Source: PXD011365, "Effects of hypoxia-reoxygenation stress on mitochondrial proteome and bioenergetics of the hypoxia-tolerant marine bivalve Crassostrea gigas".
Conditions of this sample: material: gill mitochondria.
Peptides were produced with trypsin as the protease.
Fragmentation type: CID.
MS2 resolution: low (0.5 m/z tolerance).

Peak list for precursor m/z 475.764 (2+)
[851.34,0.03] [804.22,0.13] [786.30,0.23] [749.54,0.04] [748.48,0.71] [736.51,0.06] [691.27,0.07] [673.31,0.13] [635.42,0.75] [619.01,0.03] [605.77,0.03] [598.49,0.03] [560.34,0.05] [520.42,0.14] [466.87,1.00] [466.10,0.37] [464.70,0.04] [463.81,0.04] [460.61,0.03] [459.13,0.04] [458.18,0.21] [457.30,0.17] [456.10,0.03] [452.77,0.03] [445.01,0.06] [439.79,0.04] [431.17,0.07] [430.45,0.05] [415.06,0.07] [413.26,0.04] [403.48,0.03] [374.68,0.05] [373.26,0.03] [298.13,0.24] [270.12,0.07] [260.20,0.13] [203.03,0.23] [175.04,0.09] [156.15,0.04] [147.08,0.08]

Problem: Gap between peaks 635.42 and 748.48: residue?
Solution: The peaks are 113.06 apart, matching leucine or isoleucine (L/I) with residue mass 113.08.

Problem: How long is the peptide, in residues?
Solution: Peptide length = 8 residues.

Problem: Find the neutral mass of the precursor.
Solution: The expression (m/z − 1.00728) × 2 evaluates to 949.513 Da.

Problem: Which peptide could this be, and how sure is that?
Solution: DSLDFILK (prob. 0.99)

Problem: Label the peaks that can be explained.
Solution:
147.08	y1
175.04	a2
203.03	b2
260.20	y2
298.13	b3-H2O
373.26	y3
374.68	y6²⁺
413.26	b4-H2O
431.17	b4
466.87	p-H2O²⁺
520.42	y4
560.34	b5-H2O
635.42	y5
673.31	b6-H2O
691.27	b6
748.48	y6
749.54	y6 13C
786.30	b7-H2O